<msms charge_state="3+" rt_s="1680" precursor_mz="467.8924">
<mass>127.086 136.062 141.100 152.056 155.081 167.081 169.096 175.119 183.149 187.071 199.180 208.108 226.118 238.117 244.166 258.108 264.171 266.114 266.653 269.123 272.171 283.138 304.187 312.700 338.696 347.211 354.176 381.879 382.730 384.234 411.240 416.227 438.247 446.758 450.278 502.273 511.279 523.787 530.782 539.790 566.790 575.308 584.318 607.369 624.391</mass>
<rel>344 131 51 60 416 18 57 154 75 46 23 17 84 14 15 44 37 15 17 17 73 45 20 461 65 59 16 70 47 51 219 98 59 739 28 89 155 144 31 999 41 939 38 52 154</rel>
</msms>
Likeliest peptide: GPAGEAGAS[+79.9663]PPVRR [99%]
Modified residues: phosphorylation on S9
Elemental formula: C55H93N20O21P
Calculated monoisotopic mass: 1400.6562 Da
Bonds covered: 6 of 13
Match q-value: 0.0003
Protein match: Beta-2-syntrophin (SNTB2, Q13425)
Residues: 102-115
Order not shown by the fragments: G1-P2, E5-S9, P11-R13
Peak assignments: [(539.790, "y11-H3PO4^2+"), (575.308, "y12-H3PO4^2+"), (446.758, "y9-H3PO4^2+"), (312.700, "y5^2+"), (155.081, "b2"), (127.086, "a2"), (411.240, "y8-H3PO4^2+"), (511.279, "y10-H3PO4^2+"), (624.391, "y5"), (175.119, "y1"), (226.118, "b3"), (347.211, "y6-H3PO4^2+"), (169.096, "internal PA"), (607.369, "y5-NH3"), (141.100, "internal PA-CO"), (382.730, "y7-H3PO4^2+"), (187.071, "internal GE"), (283.138, "b4"), (258.108, "internal AGE"), (264.171, "y4^2+"), (450.278, "internal PPVR"), (304.187, "y5-NH3^2+"), (208.108, "b3-H2O")]

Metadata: Derived from Homo sapiens. Conditions of this sample: material: cancer cell line. Proteins were cut into peptides with trypsin. Analysis was carried out on Q Exactive Plus.